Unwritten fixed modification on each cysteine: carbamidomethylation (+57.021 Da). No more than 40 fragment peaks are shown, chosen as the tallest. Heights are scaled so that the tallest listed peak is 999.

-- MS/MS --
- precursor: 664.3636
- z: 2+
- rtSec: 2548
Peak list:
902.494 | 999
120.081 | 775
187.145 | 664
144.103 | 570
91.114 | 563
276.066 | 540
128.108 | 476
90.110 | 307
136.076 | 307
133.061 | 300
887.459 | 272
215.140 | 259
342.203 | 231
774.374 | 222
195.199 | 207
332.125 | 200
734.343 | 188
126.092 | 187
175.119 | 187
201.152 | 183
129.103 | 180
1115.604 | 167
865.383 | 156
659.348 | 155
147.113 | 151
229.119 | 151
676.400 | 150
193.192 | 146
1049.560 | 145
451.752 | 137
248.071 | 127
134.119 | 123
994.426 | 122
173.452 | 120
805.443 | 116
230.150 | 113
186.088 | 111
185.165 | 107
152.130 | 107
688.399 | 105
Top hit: IDLVIDTPTQGR
Match confidence: probable, 90%
Modifications: none | Mass error: -1.3 ppm | Share of listed intensity explained: 12% | Measured neutral mass: 1326.713 Da
Ion assignments:
175.119  y(1)
229.119  b(2)
342.203  b(3)
659.348  y(6)
774.374  y(7)
887.459  y(8)

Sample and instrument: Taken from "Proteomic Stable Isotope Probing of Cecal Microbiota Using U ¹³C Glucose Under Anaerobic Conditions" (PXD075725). Protease: trypsin. Fragment spectra were generated by HCD and measured on Orbitrap Fusion Lumos.